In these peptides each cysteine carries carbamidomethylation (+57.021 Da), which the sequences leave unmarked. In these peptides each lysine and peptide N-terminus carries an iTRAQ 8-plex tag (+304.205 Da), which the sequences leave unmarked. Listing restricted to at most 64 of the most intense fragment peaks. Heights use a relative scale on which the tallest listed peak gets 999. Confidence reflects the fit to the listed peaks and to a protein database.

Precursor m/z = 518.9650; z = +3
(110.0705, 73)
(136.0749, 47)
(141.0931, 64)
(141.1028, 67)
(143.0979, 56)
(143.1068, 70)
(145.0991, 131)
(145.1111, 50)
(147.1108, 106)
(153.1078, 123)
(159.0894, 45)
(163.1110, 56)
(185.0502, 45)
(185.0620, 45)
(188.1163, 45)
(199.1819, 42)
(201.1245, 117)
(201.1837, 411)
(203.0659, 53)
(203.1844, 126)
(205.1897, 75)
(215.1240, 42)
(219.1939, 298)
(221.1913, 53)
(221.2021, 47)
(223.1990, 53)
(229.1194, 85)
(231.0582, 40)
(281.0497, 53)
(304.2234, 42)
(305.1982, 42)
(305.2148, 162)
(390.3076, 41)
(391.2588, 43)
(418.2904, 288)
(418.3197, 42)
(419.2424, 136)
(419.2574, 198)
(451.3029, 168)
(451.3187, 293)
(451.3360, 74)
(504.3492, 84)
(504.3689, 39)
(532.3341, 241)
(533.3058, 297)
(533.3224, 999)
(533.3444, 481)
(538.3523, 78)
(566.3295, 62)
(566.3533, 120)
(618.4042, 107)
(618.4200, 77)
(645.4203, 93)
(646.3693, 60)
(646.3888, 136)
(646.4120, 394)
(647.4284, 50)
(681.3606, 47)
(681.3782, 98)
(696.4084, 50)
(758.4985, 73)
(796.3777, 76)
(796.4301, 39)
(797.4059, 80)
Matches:
* LDLLDDDK	0.99
Molecular formula: C54[13C]14H115N15[15N]2O23
Calculated mass: 1553.8762 Da
Precursor error: -2.0 ppm
Matched intensity: 32%
Bonds covered: 6 of 7
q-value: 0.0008
Taxon: Arachis hypogaea
Measured neutral mass: 1553.873 Da
Stretches of unproven order: L4-D5
Peak annotations: 451.32 = y1, 566.35 = y2, 681.38 = y3, 418.29 = b1, 533.32 = b2, 646.41 = b3, 390.31 = a1, 618.42 = a3, 305.21 = whole tag

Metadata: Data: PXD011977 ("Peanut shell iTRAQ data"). Species: Arachis hypogaea. Experimental condition: run type: fraction series; material: shell; extract: high-pH reversed-phase peptide fraction; itraq channels: mixed treatment conditions. Digestion protease: trypsin. Acquisition was done on TripleTOF 5600.